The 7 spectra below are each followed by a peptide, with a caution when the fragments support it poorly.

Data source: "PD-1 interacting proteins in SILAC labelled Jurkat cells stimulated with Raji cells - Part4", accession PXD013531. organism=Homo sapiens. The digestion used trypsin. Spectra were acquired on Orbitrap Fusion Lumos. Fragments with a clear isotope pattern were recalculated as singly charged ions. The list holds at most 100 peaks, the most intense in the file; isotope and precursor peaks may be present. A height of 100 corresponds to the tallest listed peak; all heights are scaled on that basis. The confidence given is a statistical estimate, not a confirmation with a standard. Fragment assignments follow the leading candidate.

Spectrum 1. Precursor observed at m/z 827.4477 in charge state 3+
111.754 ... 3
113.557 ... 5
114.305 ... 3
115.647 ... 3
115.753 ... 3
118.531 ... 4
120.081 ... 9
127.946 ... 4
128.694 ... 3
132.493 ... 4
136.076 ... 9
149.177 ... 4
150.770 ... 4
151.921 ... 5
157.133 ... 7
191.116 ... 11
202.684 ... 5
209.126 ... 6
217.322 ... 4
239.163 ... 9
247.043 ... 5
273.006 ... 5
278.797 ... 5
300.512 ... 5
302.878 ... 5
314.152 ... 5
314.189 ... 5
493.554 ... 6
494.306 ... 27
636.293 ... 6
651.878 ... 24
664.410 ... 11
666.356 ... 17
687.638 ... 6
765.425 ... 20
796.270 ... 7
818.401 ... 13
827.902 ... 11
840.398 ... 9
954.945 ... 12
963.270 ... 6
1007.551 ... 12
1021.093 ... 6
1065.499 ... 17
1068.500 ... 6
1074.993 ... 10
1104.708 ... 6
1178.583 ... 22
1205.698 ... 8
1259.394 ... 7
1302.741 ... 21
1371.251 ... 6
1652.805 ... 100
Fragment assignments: F immonium at 120.08, y12 2+ at 651.88, y6 at 664.41, b10 at 1065.50, b11 at 1178.58, y11 at 1205.70, y12 at 1302.74
Match: VHPAEPFTGELPAQQTLPILGEK(+8)
Probability: 60%

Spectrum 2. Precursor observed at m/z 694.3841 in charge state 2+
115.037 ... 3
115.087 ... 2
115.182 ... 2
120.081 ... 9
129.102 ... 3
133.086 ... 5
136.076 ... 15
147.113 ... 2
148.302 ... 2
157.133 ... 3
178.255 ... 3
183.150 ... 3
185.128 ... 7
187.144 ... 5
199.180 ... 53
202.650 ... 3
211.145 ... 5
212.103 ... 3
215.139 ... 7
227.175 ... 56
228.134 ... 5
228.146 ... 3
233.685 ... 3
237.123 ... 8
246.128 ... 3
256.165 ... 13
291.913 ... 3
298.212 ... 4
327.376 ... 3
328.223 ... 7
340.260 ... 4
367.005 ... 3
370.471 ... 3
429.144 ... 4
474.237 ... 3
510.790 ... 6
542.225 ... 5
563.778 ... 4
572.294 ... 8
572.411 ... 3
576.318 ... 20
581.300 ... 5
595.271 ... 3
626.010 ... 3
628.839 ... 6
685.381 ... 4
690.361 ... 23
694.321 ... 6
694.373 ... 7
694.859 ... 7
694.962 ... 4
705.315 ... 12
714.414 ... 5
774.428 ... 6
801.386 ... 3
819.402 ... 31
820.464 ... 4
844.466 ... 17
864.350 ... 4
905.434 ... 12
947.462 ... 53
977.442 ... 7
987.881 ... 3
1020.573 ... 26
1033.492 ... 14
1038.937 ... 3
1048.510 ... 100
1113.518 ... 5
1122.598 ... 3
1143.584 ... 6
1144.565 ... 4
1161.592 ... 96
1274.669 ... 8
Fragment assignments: F immonium at 120.08, y1 at 185.13, internal-LT-CO at 187.14, a2 at 199.18, internal-NP at 212.10, internal-LT at 215.14, b2 at 227.18, internal-LLT at 328.22, b3 at 340.26, y7 2+ at 474.24, y9-H2O 2+ at 572.29, y4 at 576.32, y9 2+ at 581.30, y10-H2O 2+ at 628.84, p-H2O 2+ at 685.38, y5 at 690.36, y6-H2O at 801.39, y6 at 819.40, y7 at 947.46, y8 at 1048.51, y9-H2O at 1143.58, y9-NH3 at 1144.57, y9 at 1161.59, y10 at 1274.67
Match: ILLTQENPFFR(+10)
Probability: 99%

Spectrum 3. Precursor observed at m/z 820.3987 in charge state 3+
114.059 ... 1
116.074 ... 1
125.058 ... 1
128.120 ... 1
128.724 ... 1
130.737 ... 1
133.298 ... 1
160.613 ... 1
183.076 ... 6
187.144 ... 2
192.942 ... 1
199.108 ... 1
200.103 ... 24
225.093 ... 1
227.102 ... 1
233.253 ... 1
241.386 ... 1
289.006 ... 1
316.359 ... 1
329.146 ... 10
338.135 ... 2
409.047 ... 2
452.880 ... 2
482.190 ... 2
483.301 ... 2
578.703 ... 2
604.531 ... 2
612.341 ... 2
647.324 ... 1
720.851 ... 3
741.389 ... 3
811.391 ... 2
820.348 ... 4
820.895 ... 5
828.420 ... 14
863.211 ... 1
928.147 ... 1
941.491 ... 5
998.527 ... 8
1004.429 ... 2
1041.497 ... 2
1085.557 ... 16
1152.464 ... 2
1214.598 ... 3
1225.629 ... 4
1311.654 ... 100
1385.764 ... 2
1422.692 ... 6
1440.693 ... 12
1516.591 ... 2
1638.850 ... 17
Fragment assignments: none
Match: unknown

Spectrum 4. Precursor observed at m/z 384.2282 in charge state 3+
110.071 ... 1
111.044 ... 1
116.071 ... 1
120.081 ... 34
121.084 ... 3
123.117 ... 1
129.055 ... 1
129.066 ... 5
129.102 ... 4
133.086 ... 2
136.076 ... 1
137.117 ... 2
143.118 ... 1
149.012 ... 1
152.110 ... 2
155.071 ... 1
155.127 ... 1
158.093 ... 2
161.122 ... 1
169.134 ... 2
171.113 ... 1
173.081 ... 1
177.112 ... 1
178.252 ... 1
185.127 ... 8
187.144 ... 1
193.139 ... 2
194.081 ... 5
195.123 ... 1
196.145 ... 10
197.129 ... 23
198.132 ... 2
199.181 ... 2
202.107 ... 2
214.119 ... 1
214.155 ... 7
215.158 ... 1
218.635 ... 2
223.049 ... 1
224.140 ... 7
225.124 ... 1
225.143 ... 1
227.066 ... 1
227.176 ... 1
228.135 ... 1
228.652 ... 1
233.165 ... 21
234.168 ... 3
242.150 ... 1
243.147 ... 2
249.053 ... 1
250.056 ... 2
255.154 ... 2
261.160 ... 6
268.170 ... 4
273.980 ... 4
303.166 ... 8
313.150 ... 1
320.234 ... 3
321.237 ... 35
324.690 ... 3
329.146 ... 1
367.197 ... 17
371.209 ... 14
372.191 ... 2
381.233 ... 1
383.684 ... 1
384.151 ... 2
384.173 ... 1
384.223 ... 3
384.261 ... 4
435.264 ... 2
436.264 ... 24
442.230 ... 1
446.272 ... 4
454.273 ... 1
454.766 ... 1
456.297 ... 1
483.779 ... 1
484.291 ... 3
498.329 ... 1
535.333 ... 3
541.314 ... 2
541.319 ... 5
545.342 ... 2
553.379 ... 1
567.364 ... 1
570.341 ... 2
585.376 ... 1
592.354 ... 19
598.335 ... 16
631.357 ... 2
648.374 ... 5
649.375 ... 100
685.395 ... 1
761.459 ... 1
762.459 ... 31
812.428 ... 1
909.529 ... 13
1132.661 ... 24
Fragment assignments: F immonium at 120.08, F immonium 13C at 121.08, internal-LG-CO at 143.12, y2 2+ at 161.12, internal-LG at 171.11, y1 at 185.13, internal-GGV at 214.12, a2 at 214.16, a2 13C at 215.16, y3 2+ at 218.64, b2-H2O at 224.14, b2-NH3 at 225.12, b2-H2O 13C at 225.14, internal-LGG at 228.14, internal-IF-CO at 233.17, internal-IF-CO 13C at 234.17, b2 at 242.15, internal-IF at 261.16, y4 2+ at 268.17, y2 at 321.24, internal-GGVD at 329.15, b3-H2O at 371.21, b3-NH3 at 372.19, y3 at 436.26, b9 2+ at 483.78, b4-H2O at 484.29, y4 at 535.33, b5-H2O at 541.31, y5 at 592.35, b6-H2O at 598.34, y6 at 649.38, y7 at 762.46, b8-H2O at 812.43, y8 at 909.53
Match: QIFLGGVDK(+8)R(+10)
Probability: 99%

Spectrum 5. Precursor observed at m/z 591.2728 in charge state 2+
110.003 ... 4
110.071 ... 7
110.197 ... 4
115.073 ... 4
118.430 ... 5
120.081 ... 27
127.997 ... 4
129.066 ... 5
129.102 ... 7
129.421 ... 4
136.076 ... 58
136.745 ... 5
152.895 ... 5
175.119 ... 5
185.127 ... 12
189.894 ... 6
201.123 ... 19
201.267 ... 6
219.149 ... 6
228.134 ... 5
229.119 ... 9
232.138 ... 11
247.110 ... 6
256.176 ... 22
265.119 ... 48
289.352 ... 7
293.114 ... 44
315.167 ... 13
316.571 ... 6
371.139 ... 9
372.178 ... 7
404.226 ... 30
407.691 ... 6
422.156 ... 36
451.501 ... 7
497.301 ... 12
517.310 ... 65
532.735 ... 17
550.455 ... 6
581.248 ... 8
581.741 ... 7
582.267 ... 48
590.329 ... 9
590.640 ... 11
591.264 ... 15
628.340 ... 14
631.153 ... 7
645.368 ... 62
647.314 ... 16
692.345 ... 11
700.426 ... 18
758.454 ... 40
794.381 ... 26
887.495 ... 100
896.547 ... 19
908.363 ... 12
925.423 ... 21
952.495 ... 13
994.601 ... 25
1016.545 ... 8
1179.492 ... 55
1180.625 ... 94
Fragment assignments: F immonium at 120.08, y2 at 256.18, b3-NH3 at 371.14, p-H2O 2+ at 582.27, y5 at 647.31, y6 at 794.38, b7-H2O at 908.36, y7 at 925.42
Match: QQMFEFDTK(+8)
Probability: 70%

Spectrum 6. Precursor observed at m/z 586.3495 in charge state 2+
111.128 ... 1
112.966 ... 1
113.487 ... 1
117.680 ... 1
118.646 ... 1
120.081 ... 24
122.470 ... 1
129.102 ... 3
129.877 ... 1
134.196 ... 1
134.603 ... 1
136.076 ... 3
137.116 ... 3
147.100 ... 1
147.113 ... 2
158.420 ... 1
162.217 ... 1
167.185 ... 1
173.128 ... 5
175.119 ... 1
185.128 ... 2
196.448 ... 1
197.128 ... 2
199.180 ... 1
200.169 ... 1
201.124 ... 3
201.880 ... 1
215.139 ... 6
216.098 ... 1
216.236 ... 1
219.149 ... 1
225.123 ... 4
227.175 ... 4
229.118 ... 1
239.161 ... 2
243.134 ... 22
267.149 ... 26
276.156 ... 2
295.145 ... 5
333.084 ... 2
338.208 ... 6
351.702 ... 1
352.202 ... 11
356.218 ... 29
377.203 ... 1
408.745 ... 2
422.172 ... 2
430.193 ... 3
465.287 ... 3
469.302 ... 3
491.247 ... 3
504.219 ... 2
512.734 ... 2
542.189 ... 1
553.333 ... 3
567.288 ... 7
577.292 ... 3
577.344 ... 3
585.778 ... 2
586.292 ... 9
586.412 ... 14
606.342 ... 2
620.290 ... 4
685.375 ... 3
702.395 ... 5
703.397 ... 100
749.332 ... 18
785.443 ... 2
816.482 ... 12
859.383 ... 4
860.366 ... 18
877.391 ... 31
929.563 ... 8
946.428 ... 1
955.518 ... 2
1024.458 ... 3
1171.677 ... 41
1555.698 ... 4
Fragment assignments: y1-H2O at 137.12, internal-LL-CO at 199.18, a2 at 215.14, b2-H2O at 225.12, internal-LL at 227.18, b2 at 243.13, b3-H2O at 338.21, y6 2+ at 352.20, b3 at 356.22, y7 2+ at 408.75, y8 2+ at 465.29, b4 at 469.30, p-H2O 2+ at 577.34, y5 at 606.34, y6 at 703.40, y7 at 816.48, y8 at 929.56
Match: ELLLPGNNR(+10)K(+8)
Probability: 75%

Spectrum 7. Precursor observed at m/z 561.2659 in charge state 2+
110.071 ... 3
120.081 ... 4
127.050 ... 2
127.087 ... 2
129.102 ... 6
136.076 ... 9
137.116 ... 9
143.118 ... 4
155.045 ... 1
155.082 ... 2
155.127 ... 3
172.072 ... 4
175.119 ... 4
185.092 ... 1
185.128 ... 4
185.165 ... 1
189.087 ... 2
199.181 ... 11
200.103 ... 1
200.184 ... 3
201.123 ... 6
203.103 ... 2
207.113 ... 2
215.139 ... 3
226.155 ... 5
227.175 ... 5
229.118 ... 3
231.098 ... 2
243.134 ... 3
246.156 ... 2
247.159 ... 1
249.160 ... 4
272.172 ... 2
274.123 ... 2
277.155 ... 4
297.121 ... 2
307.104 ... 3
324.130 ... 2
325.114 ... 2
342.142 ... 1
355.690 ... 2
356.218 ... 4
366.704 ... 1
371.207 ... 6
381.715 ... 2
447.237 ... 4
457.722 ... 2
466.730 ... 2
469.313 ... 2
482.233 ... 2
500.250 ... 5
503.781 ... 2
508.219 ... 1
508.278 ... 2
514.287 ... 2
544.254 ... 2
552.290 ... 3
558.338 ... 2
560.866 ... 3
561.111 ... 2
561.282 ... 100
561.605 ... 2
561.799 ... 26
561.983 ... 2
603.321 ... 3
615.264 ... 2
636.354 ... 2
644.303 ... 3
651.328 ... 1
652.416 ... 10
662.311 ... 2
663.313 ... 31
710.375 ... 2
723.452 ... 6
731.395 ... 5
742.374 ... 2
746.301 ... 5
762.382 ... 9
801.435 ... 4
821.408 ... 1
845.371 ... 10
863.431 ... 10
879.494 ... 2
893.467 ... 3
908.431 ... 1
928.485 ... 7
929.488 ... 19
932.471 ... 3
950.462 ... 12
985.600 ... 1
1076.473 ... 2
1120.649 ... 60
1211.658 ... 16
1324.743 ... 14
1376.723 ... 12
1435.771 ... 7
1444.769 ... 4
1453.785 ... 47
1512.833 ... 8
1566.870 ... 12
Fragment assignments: Y immonium at 136.08, b2-NH3 at 155.05, b2 at 172.07, y1 at 185.13, b4-H2O at 342.14, y2 at 371.21, y7-H2O 2+ at 466.73, y3 at 500.25, y4 at 663.31, y5 at 762.38, y6 at 863.43, y7 at 950.46
Match: GNSTVYEWR(+10)
Probability: 99%